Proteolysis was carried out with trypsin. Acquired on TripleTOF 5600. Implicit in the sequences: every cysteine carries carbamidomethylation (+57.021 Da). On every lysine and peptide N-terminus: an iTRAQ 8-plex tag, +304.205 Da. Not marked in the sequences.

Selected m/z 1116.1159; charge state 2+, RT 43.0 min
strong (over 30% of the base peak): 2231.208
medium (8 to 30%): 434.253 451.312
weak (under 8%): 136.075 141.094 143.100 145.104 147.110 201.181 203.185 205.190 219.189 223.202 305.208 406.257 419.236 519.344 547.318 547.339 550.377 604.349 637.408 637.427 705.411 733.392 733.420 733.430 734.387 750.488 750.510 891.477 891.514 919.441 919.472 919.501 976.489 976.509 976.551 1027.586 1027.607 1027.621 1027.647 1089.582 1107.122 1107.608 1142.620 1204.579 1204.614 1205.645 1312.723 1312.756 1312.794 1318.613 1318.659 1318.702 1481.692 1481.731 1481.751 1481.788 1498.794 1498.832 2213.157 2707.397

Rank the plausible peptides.
ELGEWGLDNYLSVK, 99%

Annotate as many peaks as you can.
136.075,Imm-Y
406.257,a1
434.253,b1
451.312,y1
519.344,a2
547.339,b2
550.377,y2
604.349,b3
637.427,y3
705.411,a4
733.392,b4
750.510,y4
919.472,b5
976.509,b6
1027.607,y6
1089.582,b7
1107.122,precursor-H2O++
1107.608,precursor-NH3++
1142.620,y7
1204.614,b8
1312.756,y9
1318.659,b9
1481.731,b10
1481.788,y10-NH3
1498.832,y10
2231.208,precursor